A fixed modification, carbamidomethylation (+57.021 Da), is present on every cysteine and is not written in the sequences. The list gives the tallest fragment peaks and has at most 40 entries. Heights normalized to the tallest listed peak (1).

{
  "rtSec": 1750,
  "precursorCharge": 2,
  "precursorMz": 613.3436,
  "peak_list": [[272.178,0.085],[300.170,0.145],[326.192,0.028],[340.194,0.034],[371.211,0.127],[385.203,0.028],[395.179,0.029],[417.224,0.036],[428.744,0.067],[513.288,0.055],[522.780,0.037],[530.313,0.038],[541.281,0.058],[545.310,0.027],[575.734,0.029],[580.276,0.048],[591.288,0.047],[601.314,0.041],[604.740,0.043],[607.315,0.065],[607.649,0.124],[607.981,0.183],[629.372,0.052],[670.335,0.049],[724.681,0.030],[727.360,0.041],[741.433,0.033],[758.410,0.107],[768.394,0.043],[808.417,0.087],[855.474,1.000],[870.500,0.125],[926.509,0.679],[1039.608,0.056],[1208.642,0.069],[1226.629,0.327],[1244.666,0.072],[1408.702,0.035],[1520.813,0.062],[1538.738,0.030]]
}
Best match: WLAPEVIAGNR
P(correct): 99%
Chemical formula: C56H88N16O15
Theoretical neutral mass: 1224.6615 Da
Precursor mass error: +9.1 ppm
Backbone bonds with an ion: 7 of 10
Precursor neutral mass: 1224.673 Da
Ion assignments: 855.474 [y8], 926.509 [y9], 300.170 [b2], 371.211 [b3], 758.410 [y7], 272.178 [a2], 1039.608 [y10], 513.288 [y5-NH3], 629.372 [y6], 530.313 [y5], 417.224 [y4]

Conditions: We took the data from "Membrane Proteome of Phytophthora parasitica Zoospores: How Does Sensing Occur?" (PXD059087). Organism: Phytophthora nicotianae. Experimental condition: material: zoospore flagella membrane fraction; time: zoospore stage; medium: V8 liquid medium, then 2% water agar for 7 days, zoospores released in water; extract: membrane-enriched (Mem-PER), SDS-PAGE gel band in-gel tryptic digest. The proteins were cleaved with trypsin. Analysis was carried out on timsTOF Pro.